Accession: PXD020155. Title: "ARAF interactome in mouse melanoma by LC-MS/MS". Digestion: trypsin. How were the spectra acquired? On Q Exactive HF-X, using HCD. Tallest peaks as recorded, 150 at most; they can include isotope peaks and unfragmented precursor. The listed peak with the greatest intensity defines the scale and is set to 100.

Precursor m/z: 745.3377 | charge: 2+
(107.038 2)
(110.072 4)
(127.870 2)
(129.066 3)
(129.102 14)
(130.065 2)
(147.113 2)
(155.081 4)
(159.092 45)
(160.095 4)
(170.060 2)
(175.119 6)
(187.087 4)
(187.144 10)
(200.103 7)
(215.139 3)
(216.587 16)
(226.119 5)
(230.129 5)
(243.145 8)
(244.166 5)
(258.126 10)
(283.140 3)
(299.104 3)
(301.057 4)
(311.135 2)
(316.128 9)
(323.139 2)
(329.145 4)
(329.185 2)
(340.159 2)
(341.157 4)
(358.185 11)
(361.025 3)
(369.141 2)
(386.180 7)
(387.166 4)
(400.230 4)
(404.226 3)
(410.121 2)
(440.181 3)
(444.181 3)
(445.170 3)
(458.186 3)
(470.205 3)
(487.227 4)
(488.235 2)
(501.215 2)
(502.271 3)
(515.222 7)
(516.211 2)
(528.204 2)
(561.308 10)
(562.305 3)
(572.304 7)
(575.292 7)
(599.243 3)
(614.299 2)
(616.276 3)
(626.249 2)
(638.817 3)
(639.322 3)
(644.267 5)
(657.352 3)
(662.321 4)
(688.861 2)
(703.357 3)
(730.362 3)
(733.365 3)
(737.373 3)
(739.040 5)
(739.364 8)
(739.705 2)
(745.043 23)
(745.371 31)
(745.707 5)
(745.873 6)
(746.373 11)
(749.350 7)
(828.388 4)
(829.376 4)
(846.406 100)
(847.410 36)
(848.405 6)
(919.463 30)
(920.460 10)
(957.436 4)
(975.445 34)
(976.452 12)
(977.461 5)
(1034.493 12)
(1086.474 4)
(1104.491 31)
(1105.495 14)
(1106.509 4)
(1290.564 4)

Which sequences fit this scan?
GAAWEEPSSGNGTAR, 0.99

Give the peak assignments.
846.406 y9, 159.092 immonium W, 847.410 y9 13C, 975.445 y10, 1104.491 y11, 1105.495 y11 13C, 976.452 y10 13C, 358.185 a4, 258.126 internal AW, 316.128 internal WE, 749.350 y8, 200.103 b3, 515.222 b5, 575.292 y6, 386.180 b4, 848.405 y9 13C2, 175.119 y1, 230.129 internal AW-CO, 644.267 b6, 977.461 y10 13C2, 1086.474 y11-H2O, 329.145 internal PSSG, 487.227 a5, 662.321 y7, 829.376 y9-NH3, 828.388 y9-H2O, 1290.564 y12, 387.166 internal AWE, 957.436 y10-H2O, 160.095 immonium W 13C, 129.066 b2, 445.170 internal WEE, 616.276 a6, 404.226 y4, 516.211 internal AWEE, 488.235 a5 13C

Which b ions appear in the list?
b2, b3, b4, b5 and b6.

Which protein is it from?
Protein RCC2 (Rcc2, Q8BK67), residues 6 to 20.

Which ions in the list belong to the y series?
y1, y4, y6, y7, y8, y9, y10, y11 and y12.

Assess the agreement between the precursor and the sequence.
Theory gives m/z 745.3369; the error is then +1.0 ppm.